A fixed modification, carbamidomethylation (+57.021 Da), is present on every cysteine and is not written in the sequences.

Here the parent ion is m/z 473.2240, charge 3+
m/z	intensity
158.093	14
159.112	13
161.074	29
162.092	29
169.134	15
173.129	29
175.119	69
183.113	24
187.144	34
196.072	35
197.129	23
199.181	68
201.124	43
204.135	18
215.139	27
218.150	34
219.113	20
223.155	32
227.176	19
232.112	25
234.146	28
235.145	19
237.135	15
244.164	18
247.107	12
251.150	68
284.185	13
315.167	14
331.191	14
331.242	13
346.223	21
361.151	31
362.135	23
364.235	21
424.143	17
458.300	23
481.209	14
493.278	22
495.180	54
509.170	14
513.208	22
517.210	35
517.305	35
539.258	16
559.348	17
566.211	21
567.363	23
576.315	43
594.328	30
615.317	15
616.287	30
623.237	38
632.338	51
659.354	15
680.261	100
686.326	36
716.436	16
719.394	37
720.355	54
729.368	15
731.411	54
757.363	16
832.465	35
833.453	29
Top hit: no reliable match
Observed mass: 1416.650 Da

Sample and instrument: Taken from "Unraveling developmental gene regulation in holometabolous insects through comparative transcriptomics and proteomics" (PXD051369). Species sampled: Bombyx mori. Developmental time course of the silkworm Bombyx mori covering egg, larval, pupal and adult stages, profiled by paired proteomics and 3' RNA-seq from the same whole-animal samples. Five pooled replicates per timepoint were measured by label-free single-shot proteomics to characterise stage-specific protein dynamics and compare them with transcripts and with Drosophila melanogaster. Recorded for this sample: material: whole animal; time: egg, freshly laid (white); stage: egg. Proteins were cut into peptides with trypsin. Spectra from Orbitrap Exploris 480, fragmentation method HCD.